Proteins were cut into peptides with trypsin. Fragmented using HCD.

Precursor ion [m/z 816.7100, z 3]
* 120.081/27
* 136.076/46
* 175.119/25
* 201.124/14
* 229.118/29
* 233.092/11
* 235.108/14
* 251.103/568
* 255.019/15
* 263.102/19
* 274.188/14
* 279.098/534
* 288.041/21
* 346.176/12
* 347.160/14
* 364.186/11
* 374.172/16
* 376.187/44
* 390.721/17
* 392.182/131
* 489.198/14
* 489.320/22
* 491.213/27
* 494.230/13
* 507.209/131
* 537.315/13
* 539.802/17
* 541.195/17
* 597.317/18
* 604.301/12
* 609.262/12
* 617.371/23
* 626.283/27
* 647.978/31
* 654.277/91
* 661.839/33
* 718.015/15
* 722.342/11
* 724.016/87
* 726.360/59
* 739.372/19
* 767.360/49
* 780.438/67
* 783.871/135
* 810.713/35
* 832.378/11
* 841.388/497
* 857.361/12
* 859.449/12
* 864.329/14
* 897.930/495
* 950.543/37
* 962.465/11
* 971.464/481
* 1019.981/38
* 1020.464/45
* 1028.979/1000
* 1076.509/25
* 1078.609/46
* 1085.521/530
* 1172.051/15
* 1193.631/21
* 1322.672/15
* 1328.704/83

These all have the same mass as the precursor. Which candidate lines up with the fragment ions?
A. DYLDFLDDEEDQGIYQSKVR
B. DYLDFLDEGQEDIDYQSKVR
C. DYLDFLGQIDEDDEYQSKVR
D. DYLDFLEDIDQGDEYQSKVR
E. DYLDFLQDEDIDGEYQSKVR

Pick A, DYLDFLDDEEDQGIYQSKVR. Ion matches (b and y): 25 for A, 17 for B, 16 for C, 16 for D and 16 for E.

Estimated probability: 99%
Annotated peaks: F immonium 120.08, Y immonium 136.08, y_1 175.12, internal LD-CO 201.12, internal LD 229.12, internal DF-CO 235.11, a_2 251.10, internal DF 263.10, y_2 274.19, b_2 279.10, a_3 364.19, b_3-H2O 374.17, internal LDF 376.19, y_6 2+ 390.72, b_3 392.18, b_4-H2O 489.20, y_4 489.32, internal DFLD 491.21, b_4 507.21, y_9 2+ 539.80, y_10 2+ 597.32, y_5 617.37, a_5 626.28, b_5 654.28, y_11 2+ 661.84, y_18 3+ 724.02, y_12 2+ 726.36, a_6 739.37, b_6 767.36, y_6 780.44, y_13 2+ 783.87, precursor-H2O 3+ 810.71, y_14-H2O 2+ 832.38, y_14 2+ 841.39, y_15 2+ 897.93, y_8 950.54, y_16-H2O 2+ 962.47, y_16 2+ 971.46, y_17-H2O 2+ 1019.98, y_17-NH3 2+ 1020.46, y_17 2+ 1028.98, y_18-H2O 2+ 1076.51, y_9 1078.61, y_18 2+ 1085.52, y_10 1193.63, y_11 1322.67